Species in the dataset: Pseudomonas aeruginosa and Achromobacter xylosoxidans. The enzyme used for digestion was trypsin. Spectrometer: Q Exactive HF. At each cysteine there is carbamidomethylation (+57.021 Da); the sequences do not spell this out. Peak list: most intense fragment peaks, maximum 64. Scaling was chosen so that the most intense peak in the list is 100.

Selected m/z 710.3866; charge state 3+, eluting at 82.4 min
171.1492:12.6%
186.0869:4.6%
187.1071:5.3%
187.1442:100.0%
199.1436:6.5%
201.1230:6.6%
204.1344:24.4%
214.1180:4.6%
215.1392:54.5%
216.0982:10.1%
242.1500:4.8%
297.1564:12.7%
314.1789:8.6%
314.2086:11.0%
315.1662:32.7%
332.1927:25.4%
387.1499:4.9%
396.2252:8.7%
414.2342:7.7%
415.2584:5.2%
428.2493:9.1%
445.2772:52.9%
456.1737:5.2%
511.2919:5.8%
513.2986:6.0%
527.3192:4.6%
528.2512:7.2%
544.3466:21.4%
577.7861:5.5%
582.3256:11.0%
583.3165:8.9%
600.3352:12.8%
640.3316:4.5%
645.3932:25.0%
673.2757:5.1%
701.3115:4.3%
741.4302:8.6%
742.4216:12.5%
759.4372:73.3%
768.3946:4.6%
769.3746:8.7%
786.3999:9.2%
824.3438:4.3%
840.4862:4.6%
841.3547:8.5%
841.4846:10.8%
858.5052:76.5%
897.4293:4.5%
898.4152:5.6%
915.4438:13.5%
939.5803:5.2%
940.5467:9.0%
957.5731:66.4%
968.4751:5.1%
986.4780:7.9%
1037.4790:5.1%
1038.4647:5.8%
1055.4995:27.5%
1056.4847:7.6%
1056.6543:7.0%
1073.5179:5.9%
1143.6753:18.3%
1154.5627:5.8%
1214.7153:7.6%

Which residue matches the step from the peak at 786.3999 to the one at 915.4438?
The residue matching the gap of 129.0439 is glutamate (E), residue mass 129.0426.

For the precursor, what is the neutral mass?
2128.138 Da, where the mass equals 3 times (m/z − 1.00728).

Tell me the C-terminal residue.
That is lysine (K).

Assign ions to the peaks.
204.1344 (y2), 332.1927 (y3), 445.2772 (y4), 544.3466 (y5), 645.3932 (y6), 759.4372 (y7), 858.5052 (y8), 957.5731 (y9), 1143.6753 (y11), 1214.7153 (y12), 215.1392 (b2), 314.2086 (b3), 415.2584 (b4), 600.3352 (b6), 786.3999 (b8), 915.4438 (b9), 986.4780 (b10), 1073.5179 (b11), 187.1071 (y2-NH3), 315.1662 (y3-NH3), 428.2493 (y4-NH3), 527.3192 (y5-NH3), 741.4302 (y7-H2O), 841.4846 (y8-NH3), 940.5467 (y9-NH3), 511.2919 (b5-H2O), 582.3256 (b6-H2O), 640.3316 (b7-NH3), 768.3946 (b8-H2O), 769.3746 (b8-NH3), 897.4293 (b9-H2O), 898.4152 (b9-NH3), 968.4751 (b10-H2O), 1055.4995 (b11-H2O), 1056.4847 (b11-NH3), 1154.5627 (b12-H2O), 187.1442 (a2), 171.1492 (int(VV-CO)), 186.0869 (int(NA)), 199.1436 (int(VV)), 201.1230 (int(VT)), 214.1180 (int(VN)), 216.0982 (int(TN)), 242.1500 (int(LQ)), 387.1499 (int(AGEE)), 414.2342 (int(VVNT))

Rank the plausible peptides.
TIVTNAGEEASVVVNTVLQGK (confidence 99%)

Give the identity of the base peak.
m/z 187.1442 is identified as a2, representing the first 2 residues (TI), charge 1+, minus CO.

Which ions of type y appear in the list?
y2, y3, y4, y5, y6, y7, y8, y9, y11 and y12.

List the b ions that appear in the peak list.
b2, b3, b4, b6, b8, b9, b10 and b11.